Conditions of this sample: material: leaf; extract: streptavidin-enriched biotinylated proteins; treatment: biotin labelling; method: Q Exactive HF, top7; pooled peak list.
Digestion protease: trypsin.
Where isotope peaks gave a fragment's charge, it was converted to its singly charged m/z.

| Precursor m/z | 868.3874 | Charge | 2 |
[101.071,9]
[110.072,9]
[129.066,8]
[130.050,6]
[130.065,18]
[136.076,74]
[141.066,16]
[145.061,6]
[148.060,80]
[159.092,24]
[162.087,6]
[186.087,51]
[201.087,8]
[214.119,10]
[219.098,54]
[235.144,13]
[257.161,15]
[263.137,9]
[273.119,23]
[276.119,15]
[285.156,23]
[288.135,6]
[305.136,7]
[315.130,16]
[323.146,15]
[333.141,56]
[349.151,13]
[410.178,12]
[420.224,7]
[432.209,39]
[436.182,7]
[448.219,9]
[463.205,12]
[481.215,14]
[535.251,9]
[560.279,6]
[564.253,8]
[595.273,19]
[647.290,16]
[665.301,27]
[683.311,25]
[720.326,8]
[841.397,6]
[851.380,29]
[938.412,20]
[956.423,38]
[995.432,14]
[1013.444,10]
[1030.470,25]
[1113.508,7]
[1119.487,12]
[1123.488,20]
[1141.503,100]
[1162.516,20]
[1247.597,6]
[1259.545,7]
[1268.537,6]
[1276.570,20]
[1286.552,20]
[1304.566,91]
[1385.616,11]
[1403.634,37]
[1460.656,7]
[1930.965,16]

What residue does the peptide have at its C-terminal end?
E, that is, glutamate.

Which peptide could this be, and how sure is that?
NAHSATTWSGQYVGGAE (prob. 99%)

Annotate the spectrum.
b11 at 1141.503; b12 at 1304.566; y1 at 148.060; imm. Y at 136.076; y4 at 333.141; y2 at 219.098; b2 at 186.087; y5 at 432.209; b9 at 956.423; b13 at 1403.634; b8-H2O at 851.380; b7-H2O at 665.301; b7 at 683.311; imm. W at 159.092; int. VGGA at 285.156; int. SGQ at 273.119; b11-H2O at 1123.488; a12 at 1276.570; b12-H2O at 1286.552; b9-H2O at 938.412; y6 at 595.273; y4-H2O at 315.130; y3 at 276.119; b3 at 323.146; b10-H2O at 995.432; b5 at 481.215; int. YV-CO at 235.144; int. GQY at 349.151; b5-H2O at 463.205; b4 at 410.178; b13-H2O at 1385.616; int. VGG at 214.119; b10 at 1013.444; int. GQYV at 448.219; imm. Q at 101.071; int. YV at 263.137; imm. H at 110.072; y2-H2O at 201.087; b6-H2O at 564.253; int. GA at 129.066; b14 at 1460.656; int. SGQY at 436.182; a11 at 1113.508; b3-H2O at 305.136; int. SG at 145.061; int. TW at 288.135; y1-H2O at 130.050

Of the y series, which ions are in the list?
y1, y2, y3, y4, y5 and y6.

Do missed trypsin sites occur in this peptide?
None were missed.

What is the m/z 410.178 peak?
mz=410.178; ion=b4; description=the first 4 residues (NAHS), charge 1+